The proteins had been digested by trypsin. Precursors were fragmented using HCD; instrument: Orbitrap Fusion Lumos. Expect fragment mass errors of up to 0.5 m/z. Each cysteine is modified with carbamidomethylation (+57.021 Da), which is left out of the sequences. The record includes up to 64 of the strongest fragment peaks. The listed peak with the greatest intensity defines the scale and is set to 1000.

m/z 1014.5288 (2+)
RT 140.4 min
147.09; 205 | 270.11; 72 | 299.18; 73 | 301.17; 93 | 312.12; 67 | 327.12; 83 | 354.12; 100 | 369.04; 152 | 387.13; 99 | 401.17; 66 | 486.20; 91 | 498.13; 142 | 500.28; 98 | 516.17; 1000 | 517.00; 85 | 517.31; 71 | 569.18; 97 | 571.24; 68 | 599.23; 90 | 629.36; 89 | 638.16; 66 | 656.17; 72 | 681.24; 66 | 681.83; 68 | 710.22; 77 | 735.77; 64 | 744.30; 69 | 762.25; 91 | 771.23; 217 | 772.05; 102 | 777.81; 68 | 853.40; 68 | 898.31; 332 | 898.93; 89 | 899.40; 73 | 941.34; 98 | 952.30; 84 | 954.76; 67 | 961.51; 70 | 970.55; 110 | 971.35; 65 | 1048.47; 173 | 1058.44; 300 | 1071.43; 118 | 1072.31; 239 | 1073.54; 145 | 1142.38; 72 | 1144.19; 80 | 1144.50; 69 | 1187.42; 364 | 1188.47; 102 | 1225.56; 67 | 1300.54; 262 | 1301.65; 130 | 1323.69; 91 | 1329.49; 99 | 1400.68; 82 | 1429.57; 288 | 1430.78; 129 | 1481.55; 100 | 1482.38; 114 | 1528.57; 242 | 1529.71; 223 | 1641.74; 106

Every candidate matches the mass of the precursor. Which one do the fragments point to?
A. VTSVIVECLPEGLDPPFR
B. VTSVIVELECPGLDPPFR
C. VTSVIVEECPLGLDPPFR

B

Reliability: 99%
Peak identities: 516.17 y4, 744.30 y6 +LD, 898.31 y8 +PG, 1058.44 y9 +C, 1187.42 y10 +E, 1300.54 y11 +L, 1429.57 y12 +E, 1528.57 y13 +V, 1641.74 y14 +I, 387.13 b4, 500.28 b5 +I, 599.23 b6 +V, 970.55 b9 +ELE, 401.17 y3-H2O, 498.13 y4-H2O, 270.11 b3-H2O, 369.04 b4-H2O, 710.22 b7-H2O, 571.24 a6, 517.00 y4 isotope, 1188.47 y10 isotope, 1301.65 y11 isotope, 1529.71 y13 isotope